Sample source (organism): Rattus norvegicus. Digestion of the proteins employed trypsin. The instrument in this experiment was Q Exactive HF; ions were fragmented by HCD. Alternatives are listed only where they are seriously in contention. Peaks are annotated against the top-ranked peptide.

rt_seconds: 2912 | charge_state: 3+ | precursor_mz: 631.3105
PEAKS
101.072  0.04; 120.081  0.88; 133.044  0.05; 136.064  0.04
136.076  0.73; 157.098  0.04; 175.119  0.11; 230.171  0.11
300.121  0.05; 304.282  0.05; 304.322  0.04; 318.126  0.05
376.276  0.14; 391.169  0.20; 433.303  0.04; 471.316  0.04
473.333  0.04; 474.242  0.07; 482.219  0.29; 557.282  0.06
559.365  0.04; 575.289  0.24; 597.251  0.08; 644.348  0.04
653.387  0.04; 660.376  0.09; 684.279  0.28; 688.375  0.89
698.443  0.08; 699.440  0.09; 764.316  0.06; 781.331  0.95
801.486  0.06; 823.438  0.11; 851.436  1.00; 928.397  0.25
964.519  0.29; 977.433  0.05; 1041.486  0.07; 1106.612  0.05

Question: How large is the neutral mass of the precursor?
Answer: Result 1890.910 Da; calc: (m/z − 1.00728) × 3.

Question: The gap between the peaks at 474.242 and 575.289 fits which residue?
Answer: The gap amounts to 101.047; the matching residue is threonine (T) at residue mass 101.048.

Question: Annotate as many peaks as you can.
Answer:
mz,ion
175.119,y_1 +R
482.219,y_3 +FC(+57.02)
597.251,y_4 +D
684.279,y_5 +S
781.331,y_6 +P
391.169,y_6²⁺
928.397,y_7 +F
1041.486,y_8 +I
474.242,b_2 +(+229.16)-DE
575.289,b_3 +T
688.375,b_4 +L
851.436,b_5 +Y
964.519,b_6 +I
318.126,y_2-NH3
557.282,b_3-H2O
660.376,a_4
823.438,a_5
300.121,internal PSD
120.081,imm F
133.044,imm C(cam)
136.076,imm Y
230.171,cleaved tag

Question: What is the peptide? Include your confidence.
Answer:
#1 (+229.16)-DETLYIFPSDFC(+57.02)R - 99%

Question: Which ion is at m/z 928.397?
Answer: m/z 928.397 represents y_7, namely the last 7 residues (FPSDFCR), charge 1+.

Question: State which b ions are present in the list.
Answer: b2, b3, b4, b5 and b6.